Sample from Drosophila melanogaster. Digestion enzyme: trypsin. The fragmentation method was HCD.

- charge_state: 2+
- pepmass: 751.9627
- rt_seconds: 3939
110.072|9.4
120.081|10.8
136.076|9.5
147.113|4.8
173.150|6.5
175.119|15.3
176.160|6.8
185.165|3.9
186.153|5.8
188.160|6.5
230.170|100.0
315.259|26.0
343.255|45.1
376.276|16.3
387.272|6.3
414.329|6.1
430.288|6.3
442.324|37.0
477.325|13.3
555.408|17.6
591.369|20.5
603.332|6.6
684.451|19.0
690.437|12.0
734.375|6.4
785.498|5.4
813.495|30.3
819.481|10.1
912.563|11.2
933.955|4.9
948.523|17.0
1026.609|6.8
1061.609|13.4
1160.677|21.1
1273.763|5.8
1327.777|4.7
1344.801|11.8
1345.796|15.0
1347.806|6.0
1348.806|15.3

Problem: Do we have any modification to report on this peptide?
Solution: Yes, the following: a TMT 6/10/11-plex tag on the N-terminus and a TMT 6/10/11-plex tag on K9.

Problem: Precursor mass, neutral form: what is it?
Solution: 1501.911 Da = 2 × (m/z − 1.00728).

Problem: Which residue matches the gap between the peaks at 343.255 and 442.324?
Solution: They sit 99.069 apart, and that matches valine (V) (residue mass 99.068).

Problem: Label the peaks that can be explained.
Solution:
m/z 376.276: y1 +K(tmt)
m/z 477.325: y2 +T
m/z 591.369: y3 +N
m/z 690.437: y4 +V
m/z 819.481: y5 +E
m/z 948.523: y6 +E
m/z 1061.609: y7 +I
m/z 1160.677: y8 +V
m/z 343.255: b1 +(tmt)-I
m/z 442.324: b2 +V
m/z 555.408: b3 +I
m/z 684.451: b4 +E
m/z 813.495: b5 +E
m/z 912.563: b6 +V
m/z 1026.609: b7 +N
m/z 315.259: a1
m/z 414.329: a2
m/z 785.498: a5
m/z 230.170: cleaved tag

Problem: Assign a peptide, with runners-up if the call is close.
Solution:
- (tmt)-IVIEEVNTK(tmt) (0.99)

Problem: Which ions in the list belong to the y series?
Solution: y1, y2, y3, y4, y5, y6, y7 and y8.